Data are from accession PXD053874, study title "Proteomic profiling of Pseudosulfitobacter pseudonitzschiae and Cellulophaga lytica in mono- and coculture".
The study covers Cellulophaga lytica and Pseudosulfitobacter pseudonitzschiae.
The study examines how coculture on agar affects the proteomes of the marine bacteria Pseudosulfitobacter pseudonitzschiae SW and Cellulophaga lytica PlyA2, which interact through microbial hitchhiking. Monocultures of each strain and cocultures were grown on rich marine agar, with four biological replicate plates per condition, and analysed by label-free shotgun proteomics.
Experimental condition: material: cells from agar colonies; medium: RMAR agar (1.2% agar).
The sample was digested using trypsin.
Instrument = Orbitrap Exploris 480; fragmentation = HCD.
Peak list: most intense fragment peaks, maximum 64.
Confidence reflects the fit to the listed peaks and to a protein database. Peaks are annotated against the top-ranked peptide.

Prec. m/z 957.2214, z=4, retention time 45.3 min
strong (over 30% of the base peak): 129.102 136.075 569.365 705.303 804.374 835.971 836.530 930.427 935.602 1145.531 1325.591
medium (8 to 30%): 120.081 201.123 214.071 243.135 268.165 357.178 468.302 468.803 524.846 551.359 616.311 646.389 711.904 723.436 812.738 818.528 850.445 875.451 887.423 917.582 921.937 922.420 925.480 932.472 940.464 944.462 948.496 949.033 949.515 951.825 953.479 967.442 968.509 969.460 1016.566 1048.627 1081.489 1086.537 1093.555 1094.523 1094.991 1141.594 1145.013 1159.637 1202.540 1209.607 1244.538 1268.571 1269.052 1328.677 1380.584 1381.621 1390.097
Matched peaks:
y6	705.30
y7 +V	804.37
y8 +Y	967.44
y9 +N	1081.49
y10 +Y	1244.54
y15++	930.43
y19++	1145.01
y20++ +D	1202.54
b5	569.37
b7 +PG	723.44
b8 +I	836.53
b9 +V	935.60
b9++	468.30
b10++ +L	524.85
b12++ +EN	646.39
b13++ +M	711.90
y1-H2O	129.10
y23-H2O++	1380.58
b5-H2O	551.36
b8-H2O	818.53
b9-H2O	917.58
b22-NH3++	1209.61
a2	201.12
internal LE	243.14
internal IPG	268.17
internal LEN	357.18
internal PKQDF	616.31
Imm-F	120.08
Imm-Y	136.08
Putative IDs:
1. EVVKIPGIVLENMDTNVDPKQDFYNYVN[Ammonia-loss]GSWMK [35%]
Observed mass: 3824.856 Da